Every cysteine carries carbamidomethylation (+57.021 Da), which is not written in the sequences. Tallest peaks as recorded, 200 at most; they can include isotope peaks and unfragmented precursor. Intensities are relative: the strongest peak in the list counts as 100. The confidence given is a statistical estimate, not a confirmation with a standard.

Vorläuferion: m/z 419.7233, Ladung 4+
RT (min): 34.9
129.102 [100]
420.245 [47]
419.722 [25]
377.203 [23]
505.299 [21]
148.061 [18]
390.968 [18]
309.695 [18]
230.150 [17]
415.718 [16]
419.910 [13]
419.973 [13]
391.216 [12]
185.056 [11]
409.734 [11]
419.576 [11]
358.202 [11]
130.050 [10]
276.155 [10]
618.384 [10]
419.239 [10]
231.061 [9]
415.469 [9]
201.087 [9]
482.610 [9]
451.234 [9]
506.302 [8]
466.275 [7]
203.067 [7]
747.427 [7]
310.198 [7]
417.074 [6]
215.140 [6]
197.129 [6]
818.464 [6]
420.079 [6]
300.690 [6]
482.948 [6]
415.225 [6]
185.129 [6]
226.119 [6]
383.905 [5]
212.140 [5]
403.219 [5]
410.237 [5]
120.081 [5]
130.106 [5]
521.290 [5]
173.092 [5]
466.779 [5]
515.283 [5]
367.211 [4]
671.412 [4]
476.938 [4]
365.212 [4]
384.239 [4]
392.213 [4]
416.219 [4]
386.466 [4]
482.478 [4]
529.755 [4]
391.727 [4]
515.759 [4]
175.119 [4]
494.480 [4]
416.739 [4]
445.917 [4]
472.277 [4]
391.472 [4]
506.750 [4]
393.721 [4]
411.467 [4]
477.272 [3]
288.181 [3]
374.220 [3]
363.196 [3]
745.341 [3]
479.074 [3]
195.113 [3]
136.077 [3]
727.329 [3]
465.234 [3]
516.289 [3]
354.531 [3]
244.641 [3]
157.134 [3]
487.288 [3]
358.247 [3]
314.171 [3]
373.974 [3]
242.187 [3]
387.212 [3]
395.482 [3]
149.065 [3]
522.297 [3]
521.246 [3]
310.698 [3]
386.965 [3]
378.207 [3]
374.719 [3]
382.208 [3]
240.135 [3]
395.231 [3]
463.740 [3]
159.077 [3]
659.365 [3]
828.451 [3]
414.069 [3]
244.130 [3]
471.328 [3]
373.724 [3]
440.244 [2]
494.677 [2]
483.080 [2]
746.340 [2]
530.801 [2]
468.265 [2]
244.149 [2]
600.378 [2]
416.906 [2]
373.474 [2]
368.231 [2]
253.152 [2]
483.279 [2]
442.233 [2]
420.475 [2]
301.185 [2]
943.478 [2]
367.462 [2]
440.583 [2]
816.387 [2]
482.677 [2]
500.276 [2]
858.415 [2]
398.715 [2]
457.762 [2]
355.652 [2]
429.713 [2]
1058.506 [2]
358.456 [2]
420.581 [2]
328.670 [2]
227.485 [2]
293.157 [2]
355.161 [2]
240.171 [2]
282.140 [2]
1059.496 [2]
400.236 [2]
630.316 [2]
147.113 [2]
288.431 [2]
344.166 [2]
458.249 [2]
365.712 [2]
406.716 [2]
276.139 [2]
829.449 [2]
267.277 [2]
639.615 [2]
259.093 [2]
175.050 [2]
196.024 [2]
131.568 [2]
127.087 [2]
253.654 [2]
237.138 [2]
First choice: DDKKEELAEIKTKE, 99%
Modifications: none
Chemical formula: C71H122N18O28
Precursor error: -2.1 ppm
Intensity explained: 42%
Backbone bonds with an ion: 13 of 13
Order not shown by the fragments: none
Marked peaks:
y1 148.06
y2 276.16
y3 377.20
y4 505.30
y4++ 253.15
y5 618.38
y5++ 309.70
y6 747.43
y6++ 374.22
y7 818.46
y7++ 409.73
y8++ 466.28
y9++ 530.80
y11++ 659.37
y12+++ 482.61
y13++++ 390.97
b2 231.06
b4++ 244.13
b6 745.34
b7 858.42
b7++ 429.71
b8++ 465.23
b9 1058.51
b9++ 529.76
y1-H2O 130.05
y4-H2O 487.29
y4-H2O++ 244.15
y4-NH3++ 244.64
y5-H2O 600.38
y5-H2O++ 300.69
y5-NH3++ 301.19
y6-H2O++ 365.21
y8-NH3++ 457.76
b6-H2O 727.33
b9-NH3++ 521.25
a2 203.07
prec-H2O++++ 415.23
prec-NH3++++ 415.47
prec++++ 419.72
int. ELA 314.17
int. KTK 358.25
int. IKTK 471.33
int. EIKT 472.28
int. KKEE 515.28
y1 M+1 149.07
y5++ M+1 310.20
y5++ M+2 310.70
y6-H2O++ M+1 365.71
y6++ M+1 374.72
y3 M+1 378.21
y13++++ M+1 391.22
y7++ M+1 410.24
prec-NH3++++ M+1 415.72
prec++++ M+1 419.97
y8++ M+1 466.78
y12+++ M+1 482.95
y12+++ M+2 483.28
y4 M+1 506.30
int. KKEE M+1 516.29
b6 M+1 746.34

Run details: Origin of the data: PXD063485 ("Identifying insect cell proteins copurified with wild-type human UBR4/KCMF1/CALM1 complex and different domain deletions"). The sample was obtained from Trichoplusia ni. Experimental condition: strain: High Five cells; material: purified recombinant human UBR4/KCMF1/CALM1 complex with copurified insect proteins; extract: HisTrap affinity and size-exclusion purification. Proteins were subjected to digestion with Asp-N. Spectra from Orbitrap Exploris 480, fragmentation method HCD.